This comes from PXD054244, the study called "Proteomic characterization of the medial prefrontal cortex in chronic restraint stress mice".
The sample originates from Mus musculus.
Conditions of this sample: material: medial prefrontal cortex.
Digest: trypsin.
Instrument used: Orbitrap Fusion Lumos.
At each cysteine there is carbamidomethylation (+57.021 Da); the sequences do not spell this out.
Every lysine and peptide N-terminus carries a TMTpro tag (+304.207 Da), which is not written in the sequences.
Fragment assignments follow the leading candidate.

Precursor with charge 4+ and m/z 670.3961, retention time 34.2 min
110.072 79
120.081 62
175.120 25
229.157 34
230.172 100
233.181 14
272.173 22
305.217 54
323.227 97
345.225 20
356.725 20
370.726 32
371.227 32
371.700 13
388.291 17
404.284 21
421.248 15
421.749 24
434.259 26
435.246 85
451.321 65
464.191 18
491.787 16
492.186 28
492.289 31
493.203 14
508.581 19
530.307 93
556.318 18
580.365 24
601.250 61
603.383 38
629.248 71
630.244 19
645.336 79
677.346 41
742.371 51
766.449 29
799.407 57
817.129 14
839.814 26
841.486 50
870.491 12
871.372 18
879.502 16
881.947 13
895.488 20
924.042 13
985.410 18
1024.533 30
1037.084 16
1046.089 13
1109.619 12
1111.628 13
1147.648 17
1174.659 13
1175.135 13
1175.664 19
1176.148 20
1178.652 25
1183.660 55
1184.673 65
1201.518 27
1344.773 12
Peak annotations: 451.321 = y1, 580.365 = y2, 766.449 = y3, 895.488 = y4, 1024.533 = y5, 434.259 = b1, 677.346 = b3, 305.217 = whole tag
Likeliest peptide: EQDKLKEEWEK
Confidence: 90%
Modifications: only the fixed ones
Chemical formula: C96[13C]28H200N20[15N]8O35
Calculated mass: 2677.5433 Da
Precursor error: +4.5 ppm
Explained intensity: 14%
Backbone bonds with an ion: 7 of 10
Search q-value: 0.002
From protein: LIM and calponin homology domains-containing protein 1 (Limch1, Q3UH68)
Protein positions: 795-805
Residues whose order the peaks leave open: Q2-D3, K4-K6